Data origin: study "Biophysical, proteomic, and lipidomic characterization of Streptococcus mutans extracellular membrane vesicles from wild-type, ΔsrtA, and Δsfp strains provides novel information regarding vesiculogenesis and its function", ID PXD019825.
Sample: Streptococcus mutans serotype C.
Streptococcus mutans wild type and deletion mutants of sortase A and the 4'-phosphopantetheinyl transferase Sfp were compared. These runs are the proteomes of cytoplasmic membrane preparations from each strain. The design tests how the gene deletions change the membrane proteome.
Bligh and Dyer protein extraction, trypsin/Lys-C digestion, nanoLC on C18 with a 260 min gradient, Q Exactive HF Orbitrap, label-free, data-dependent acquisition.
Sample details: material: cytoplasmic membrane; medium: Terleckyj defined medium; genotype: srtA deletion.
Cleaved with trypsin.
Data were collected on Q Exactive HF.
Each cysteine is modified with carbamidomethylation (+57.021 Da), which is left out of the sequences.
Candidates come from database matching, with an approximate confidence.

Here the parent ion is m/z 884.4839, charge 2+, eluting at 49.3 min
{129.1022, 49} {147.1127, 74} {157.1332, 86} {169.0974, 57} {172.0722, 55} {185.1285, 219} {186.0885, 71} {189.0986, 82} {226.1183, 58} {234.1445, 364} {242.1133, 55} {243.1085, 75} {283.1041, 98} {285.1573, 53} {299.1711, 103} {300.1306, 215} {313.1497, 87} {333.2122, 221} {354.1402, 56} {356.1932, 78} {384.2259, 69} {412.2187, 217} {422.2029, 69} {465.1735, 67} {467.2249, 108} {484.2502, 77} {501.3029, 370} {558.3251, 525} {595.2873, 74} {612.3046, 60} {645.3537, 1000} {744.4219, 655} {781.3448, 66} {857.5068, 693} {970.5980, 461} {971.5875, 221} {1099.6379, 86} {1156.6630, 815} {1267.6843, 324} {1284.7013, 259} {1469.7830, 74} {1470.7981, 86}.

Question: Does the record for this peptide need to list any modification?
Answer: None to report.

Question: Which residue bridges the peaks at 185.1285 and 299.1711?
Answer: Delta = 114.0426; match: asparagine (N) (residue mass 114.0429).

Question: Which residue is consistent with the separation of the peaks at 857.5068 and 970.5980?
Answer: The distance between the peaks is 113.0912, which fits the residue mass of leucine or isoleucine (L/I), 113.0841.

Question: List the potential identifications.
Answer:
#1 LANGQQGEIIVSGPAVSK (prob. 99%)

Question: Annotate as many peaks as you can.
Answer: 129.1022: y_1-H2O, 147.1127: y_1, 157.1332: a_2, 169.0974: internal-PA, 172.0722: internal-NG, 185.1285: b_2, 186.0885: internal-AN, 226.1183: internal-GPA, 234.1445: y_2, 242.1133: internal-SGP, 243.1085: internal-ANG, 299.1711: b_3, 300.1306: internal-NGQ, 313.1497: internal-SGPA, 333.2122: y_3, 356.1932: b_4, 467.2249: b_5-NH3, 484.2502: b_5, 501.3029: y_5, 558.3251: y_6, 595.2873: b_6-NH3, 612.3046: b_6, 645.3537: y_7, 744.4219: y_8, 781.3448: b_8-NH3, 857.5068: y_9, 970.5980: y_10, 1099.6379: y_11, 1156.6630: y_12, 1284.7013: y_13, 1469.7830: y_15, 1470.7981: y_15 iso1

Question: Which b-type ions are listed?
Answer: b2, b3, b4, b5 and b6.

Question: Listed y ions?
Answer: y1, y2, y3, y5, y6, y7, y8, y9, y10, y11, y12, y13 and y15.

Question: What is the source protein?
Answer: D-alanine--D-alanyl carrier protein ligase (dltA, Q53526), residues 346 to 363.